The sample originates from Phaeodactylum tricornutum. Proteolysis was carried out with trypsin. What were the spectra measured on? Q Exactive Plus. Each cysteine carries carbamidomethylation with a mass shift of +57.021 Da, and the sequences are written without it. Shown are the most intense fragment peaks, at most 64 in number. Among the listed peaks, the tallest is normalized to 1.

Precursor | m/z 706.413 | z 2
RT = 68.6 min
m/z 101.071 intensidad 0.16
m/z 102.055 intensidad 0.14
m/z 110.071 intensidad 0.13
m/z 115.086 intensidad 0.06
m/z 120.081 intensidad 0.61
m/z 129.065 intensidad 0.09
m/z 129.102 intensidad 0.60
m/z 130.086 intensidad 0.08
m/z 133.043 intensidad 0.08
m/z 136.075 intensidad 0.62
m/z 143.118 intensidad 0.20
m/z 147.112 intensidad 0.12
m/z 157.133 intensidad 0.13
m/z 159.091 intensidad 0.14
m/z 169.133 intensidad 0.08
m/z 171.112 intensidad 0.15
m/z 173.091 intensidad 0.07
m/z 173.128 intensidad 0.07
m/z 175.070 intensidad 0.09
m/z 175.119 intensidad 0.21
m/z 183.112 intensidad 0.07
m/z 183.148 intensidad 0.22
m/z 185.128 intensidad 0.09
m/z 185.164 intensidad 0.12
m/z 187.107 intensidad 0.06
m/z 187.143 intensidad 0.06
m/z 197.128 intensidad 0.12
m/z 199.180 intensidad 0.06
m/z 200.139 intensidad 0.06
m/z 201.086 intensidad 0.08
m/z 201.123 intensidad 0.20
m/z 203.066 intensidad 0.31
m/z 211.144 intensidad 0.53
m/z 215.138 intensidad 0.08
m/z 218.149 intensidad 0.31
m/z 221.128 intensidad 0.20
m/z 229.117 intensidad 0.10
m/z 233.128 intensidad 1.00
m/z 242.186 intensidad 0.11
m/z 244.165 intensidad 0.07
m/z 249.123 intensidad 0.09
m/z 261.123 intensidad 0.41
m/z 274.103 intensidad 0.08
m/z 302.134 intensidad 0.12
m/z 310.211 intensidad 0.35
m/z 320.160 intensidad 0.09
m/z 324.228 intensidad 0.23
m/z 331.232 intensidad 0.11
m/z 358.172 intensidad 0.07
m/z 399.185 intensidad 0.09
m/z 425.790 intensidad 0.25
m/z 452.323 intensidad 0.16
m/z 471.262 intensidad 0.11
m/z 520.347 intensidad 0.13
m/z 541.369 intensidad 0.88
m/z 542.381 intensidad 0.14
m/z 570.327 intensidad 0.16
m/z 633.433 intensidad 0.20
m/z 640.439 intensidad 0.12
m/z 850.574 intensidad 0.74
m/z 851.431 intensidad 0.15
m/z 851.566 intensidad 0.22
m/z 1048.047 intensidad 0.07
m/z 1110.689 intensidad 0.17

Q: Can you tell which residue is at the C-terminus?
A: Alanine [A].

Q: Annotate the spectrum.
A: 218.15 y2 +KA; 331.23 y3 +I; 541.37 y5 +PL; 640.44 y6 +V; 850.57 y8 +PL; 425.79 y8²⁺; 1110.69 y10 +PY; 203.07 b2 +SD; 302.13 b3 +V; 399.19 b4 +P; 200.14 y2-H2O; 201.12 y2-NH3; 175.07 a2; 310.21 internal-PLV; 324.23 internal-PLI; 452.32 internal-PLIK; 471.26 internal-PYPL; 520.35 internal-PLVPL; 570.33 internal-PYPLV; 633.43 internal-PLVPLI; 136.08 imm Y

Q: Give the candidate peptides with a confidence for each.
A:
#1 SDVPYPLVPLIKA | 99%

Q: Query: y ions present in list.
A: y2, y3, y5, y6, y8 and y10.

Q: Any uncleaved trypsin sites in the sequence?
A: After K12; 1 in total.

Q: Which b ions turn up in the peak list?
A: b2, b3 and b4.

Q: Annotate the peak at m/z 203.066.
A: That's b2 at m/z 203.066, in other words the first 2 residues (SD), charge 1+.